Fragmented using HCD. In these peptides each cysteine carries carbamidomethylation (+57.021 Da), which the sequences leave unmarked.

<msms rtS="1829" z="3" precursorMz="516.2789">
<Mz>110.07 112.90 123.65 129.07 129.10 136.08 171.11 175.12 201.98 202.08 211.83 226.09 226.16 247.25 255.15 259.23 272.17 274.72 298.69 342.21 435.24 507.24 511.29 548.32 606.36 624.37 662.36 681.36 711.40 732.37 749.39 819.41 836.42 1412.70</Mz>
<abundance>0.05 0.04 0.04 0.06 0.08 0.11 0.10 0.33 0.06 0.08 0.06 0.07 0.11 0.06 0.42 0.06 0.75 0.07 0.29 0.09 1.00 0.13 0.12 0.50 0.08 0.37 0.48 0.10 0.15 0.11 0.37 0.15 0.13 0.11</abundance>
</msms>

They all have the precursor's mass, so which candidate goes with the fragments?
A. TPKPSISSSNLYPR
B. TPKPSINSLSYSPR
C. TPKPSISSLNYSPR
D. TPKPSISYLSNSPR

Option A: TPKPSISSSNLYPR. Matched b and y ions stand at 10 for A, 4 for B, 7 for C and 6 for D.

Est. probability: 99%
Peak annotations: immonium Y 136.08 | a2 171.11 | y1 175.12 | internal SN 202.08 | internal PK 226.16 | y2-NH3 255.15 | y2 272.17 | y3 435.24 | b5 511.29 | y4 548.32 | b6-H2O 606.36 | b6 624.37 | y5 662.36 | b7 711.40 | y6-NH3 732.37 | y6 749.39 | y7-NH3 819.41 | y7 836.42